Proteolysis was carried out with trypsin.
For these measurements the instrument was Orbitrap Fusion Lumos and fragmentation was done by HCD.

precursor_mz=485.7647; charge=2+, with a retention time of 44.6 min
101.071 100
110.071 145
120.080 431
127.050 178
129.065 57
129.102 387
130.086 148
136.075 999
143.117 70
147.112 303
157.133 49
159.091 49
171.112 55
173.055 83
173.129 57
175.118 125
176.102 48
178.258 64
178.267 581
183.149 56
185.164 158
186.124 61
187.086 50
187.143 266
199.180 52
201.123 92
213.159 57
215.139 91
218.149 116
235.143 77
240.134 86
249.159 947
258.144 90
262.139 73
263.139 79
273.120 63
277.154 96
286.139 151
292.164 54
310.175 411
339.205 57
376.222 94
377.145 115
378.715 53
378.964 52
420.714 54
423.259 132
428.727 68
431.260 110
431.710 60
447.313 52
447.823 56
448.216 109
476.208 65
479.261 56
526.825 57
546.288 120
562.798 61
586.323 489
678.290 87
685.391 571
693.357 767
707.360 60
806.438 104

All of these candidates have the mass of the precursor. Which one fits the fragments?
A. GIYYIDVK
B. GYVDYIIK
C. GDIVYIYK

C: GDIVYIYK. The counts of b and y ions that match are 2 for A, 1 for B and 7 for C.

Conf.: confident, 99%
Interpreted peaks:
129.102 y1-H2O
130.086 y1-NH3
136.075 imm Y
147.112 y1
173.055 b2
258.144 a3
286.139 b3
292.164 y2-H2O
310.175 y2
376.222 internal IVY
423.259 y3
586.323 y4
685.391 y5